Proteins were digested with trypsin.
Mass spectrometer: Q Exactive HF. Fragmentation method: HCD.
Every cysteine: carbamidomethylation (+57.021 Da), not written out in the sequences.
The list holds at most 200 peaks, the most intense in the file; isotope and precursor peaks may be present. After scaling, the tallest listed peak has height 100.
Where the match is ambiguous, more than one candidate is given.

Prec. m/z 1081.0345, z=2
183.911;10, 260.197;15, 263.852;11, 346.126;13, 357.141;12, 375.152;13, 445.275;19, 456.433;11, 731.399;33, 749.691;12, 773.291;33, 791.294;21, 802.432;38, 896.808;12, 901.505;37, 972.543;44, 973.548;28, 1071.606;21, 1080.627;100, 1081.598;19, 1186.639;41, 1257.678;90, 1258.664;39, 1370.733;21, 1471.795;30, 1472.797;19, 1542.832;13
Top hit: SGETEDATIADVAVATNAGQIK
ID confidence: confident
PTMs: none | Calculated mass: 2160.0546 Da | Bond coverage: 13 of 21 | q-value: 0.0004 | Precursor neutral mass: 2160.054 Da | Order not shown by the fragments: S1-T4, E5-D6, T16-A18, G19-Q20, I21-K22
Assigned peaks: 260.197 y2+, 357.141 b4-H2O+, 375.152 b4+, 445.275 y4+, 731.399 y7+, 773.291 b8-H2O+, 791.294 b8+, 802.432 y8+, 901.505 y9+, 972.543 y10+, 973.548 y10+ M+1, 1071.606 y11+, 1186.639 y12+, 1257.678 y13+, 1370.733 y14+, 1471.795 y15+, 1472.797 y15+ M+1, 1542.832 y16+